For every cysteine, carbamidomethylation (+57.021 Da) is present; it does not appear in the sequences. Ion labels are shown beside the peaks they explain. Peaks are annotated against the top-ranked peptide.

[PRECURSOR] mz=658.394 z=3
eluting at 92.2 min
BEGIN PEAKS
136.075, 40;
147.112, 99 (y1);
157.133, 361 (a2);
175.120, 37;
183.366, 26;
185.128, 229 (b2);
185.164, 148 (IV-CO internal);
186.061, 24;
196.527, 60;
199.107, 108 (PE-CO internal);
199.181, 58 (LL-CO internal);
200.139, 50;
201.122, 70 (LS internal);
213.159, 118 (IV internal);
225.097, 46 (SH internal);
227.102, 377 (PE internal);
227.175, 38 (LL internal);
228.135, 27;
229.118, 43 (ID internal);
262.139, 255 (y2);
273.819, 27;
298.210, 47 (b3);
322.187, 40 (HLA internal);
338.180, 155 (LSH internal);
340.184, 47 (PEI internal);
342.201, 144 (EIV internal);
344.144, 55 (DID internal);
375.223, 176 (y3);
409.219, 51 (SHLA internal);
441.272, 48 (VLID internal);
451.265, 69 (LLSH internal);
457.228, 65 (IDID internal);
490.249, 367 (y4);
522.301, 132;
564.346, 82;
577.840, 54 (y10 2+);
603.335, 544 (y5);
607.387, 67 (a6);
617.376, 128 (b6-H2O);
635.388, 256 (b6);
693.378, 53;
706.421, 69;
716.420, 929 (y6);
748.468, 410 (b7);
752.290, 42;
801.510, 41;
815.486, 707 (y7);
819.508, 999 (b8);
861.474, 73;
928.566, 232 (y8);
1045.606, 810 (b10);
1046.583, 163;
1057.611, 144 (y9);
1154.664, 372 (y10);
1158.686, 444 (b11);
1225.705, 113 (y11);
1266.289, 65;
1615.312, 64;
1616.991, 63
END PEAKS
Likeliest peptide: ALLLSHLAPEIVLIDIDK
Reliability: 0.99
Lower-ranked matches: -
Modifications: none; Formula: C92H157N21O26; Intensity explained: 89%; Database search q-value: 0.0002; Species: Sordaria macrospora; Measured neutral mass: 1972.160 Da; Cleavage: one end was not made by the enzyme; Residues whose order the peaks leave open: A1-L2, L4-H6

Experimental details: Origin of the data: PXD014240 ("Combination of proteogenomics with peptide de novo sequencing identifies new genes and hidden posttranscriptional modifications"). The specimen is from Sordaria macrospora. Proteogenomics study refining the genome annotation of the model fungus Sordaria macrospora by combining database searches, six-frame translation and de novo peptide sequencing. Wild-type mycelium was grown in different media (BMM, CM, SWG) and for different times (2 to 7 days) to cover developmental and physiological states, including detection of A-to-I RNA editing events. The sample: strain: R19027 (wild type); genotype: wild type; genome: PRJNA391581; material: mycelium; time: 7 days; medium: BMM liquid medium; method: trypsin digestion, pH 8. Digestion enzyme: trypsin.